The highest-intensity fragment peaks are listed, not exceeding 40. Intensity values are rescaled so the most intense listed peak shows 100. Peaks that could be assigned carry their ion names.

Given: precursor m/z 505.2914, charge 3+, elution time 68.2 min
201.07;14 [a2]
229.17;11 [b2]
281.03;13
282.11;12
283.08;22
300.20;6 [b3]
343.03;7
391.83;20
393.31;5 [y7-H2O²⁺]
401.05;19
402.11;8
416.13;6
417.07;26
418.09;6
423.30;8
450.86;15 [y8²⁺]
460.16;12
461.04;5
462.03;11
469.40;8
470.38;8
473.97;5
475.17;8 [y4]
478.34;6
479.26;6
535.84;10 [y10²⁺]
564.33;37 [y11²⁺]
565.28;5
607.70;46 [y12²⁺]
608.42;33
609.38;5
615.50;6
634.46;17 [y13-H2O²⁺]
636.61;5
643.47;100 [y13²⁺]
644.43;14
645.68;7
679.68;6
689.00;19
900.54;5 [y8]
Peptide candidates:
1. DLASGAVPTNLK(+8.01)PSK(+8.01) (99%)
Calculated mass: 1512.8483 Da | Share of listed intensity explained: 47% | Species: Homo sapiens | Observed mass: 1512.852 Da | Residues whose order the peaks leave open: D1-L2, A6-V7, P8-L11, K12-K15

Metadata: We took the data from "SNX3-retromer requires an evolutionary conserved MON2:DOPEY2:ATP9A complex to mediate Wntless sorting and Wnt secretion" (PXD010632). The material is from Homo sapiens. Recorded for this sample: strain: RPE-1; material: cell lysate; extract: GFP nanotrap immunoprecipitation; silac channels: GFP (light), GFP-SNX3 (medium), GFP-SNX12 (heavy). Digested with trypsin. Mass spectrometer LTQ Orbitrap Velos, fragmentation CID. Fragment tolerance: 0.5 m/z.